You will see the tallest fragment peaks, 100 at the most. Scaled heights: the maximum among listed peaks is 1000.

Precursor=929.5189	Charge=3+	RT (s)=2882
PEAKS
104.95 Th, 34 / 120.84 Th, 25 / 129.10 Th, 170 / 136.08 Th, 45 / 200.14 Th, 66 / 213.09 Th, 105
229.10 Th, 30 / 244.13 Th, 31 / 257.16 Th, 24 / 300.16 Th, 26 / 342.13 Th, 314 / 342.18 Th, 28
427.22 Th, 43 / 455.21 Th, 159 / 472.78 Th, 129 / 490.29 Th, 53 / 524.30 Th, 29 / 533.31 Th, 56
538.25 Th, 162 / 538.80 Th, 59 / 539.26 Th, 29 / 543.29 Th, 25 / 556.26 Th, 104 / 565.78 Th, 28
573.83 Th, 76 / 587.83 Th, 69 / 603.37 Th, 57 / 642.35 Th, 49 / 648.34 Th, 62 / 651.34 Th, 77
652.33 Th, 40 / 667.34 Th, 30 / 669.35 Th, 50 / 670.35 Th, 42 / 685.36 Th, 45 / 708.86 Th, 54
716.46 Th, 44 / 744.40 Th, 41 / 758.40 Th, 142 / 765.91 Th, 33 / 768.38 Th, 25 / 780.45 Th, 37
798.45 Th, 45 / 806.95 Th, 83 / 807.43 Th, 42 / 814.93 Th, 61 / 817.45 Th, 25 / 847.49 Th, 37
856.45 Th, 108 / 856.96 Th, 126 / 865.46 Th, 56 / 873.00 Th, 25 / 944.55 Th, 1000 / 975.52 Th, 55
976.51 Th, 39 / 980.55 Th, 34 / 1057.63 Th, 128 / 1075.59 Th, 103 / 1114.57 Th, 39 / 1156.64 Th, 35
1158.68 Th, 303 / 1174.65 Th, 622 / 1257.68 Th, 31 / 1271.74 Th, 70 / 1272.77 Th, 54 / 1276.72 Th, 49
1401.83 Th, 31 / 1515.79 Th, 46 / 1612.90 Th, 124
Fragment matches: y4 490.29, y5 +L 603.37, y6 +I 716.46, y8 +PM 944.55, y8(2+) 472.78, y9 +I 1057.63, y10 +T 1158.68, y14 1612.90, y14(2+) 806.95, b2 +AK 200.14, b3 +G 257.16, b5 +YI 533.31, b6 +D 648.34, b10 1075.59, b11 +V 1174.65, b11(2+) 587.83, b14 +PDE 1515.79, b14(2+) 758.40, b15(2+) +I 814.93, b16(2+) +T 865.46, y1-H2O 129.10, y14-NH3(2+) 798.45, b11-H2O 1156.64, b13-NH3(2+) 685.36, b16-H2O(2+) 856.45, b16-NH3(2+) 856.96, int(PD) 213.09, int(PM) 229.10, int(DK) 244.13, int(GEL) 300.16, int(PDE) 342.13, int(PDEIT) 556.26, imm Y 136.08
Proposed sequence: AKGYIDKGELVPDEITIPMILETLK (prob. 0.99)
Mods: none; Formula: C127H212N28O39S; Bonds covered: 13 of 24; Protein: Adenylate kinase (adk, A0A4P6I2T3); Position in protein: 49-73; Residues the ladder does not order: A1-K2, Y4-I5, K7-L10, P12-E14, P18-M19, E22-K25

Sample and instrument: Recorded for this sample: material: cells; genotype: wild type; treatment: electron donor: methanol; dose: 20 mM; medium: sulfate basal medium with cobalt and vitamin B12; time: mid-exponential phase. Digestion enzyme: trypsin. The peptide ions were fragmented by HCD; the mass spectrometer was Orbitrap Exploris 480.